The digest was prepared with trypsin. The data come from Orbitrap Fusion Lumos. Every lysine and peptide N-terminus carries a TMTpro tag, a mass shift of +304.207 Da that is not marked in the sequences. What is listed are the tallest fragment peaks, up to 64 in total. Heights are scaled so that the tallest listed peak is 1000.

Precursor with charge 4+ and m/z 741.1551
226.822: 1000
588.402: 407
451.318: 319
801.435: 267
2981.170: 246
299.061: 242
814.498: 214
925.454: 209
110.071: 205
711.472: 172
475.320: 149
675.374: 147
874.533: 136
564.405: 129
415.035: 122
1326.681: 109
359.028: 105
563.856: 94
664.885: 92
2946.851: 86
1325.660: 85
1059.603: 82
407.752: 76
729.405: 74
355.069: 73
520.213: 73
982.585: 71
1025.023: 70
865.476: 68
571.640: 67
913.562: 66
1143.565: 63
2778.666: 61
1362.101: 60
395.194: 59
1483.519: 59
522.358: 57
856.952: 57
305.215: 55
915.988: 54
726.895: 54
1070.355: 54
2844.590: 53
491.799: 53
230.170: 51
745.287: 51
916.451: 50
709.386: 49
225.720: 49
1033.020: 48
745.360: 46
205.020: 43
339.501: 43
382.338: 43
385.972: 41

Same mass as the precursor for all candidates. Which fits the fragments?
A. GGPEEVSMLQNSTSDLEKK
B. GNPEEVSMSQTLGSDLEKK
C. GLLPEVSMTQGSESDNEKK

Select C (GLLPEVSMTQGSESDNEKK).

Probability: 0.99
Fragment assignments: 588.402 (b3), 451.318 (y1), 801.435 (y9++), 814.498 (b5), 475.320 (b2), 563.856 (y4++), 664.885 (y6++), 729.405 (y7++), 982.585 (b7-H2O), 1025.023 (y13++), 913.562 (b6), 856.952 (y10-NH3++), 305.215 (tag ion), 915.988 (y11++)